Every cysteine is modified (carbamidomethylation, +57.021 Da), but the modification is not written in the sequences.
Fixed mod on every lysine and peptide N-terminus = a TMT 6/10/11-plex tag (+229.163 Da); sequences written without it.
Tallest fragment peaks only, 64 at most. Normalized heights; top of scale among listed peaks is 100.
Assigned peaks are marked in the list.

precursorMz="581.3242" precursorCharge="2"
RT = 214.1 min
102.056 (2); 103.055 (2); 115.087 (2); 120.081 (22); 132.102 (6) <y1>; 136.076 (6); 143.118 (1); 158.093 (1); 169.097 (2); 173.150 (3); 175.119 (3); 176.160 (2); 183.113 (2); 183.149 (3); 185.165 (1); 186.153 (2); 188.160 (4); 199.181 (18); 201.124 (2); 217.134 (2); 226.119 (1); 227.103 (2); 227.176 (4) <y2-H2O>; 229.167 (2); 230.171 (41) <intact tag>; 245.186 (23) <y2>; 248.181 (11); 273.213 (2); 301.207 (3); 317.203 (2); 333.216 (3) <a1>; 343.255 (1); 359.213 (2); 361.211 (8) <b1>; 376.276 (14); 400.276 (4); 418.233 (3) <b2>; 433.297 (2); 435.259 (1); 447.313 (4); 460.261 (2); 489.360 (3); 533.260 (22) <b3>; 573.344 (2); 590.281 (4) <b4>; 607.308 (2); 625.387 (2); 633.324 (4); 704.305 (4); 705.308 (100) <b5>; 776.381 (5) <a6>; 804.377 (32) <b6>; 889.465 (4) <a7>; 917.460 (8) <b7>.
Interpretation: MGDGDVLLL (99%)
Modifications: only the fixed ones | Theoretical neutral mass: 1160.6314 Da | Matched intensity: 64% | Cleavages seen: 8 of 8 | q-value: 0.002 | Taxon: Emiliania huxleyi | Order not shown by the fragments: none

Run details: Sampled organism(s): Emiliania huxleyi. The enzyme used for digestion was trypsin. Instrument: Q Exactive HF; fragmentation: HCD.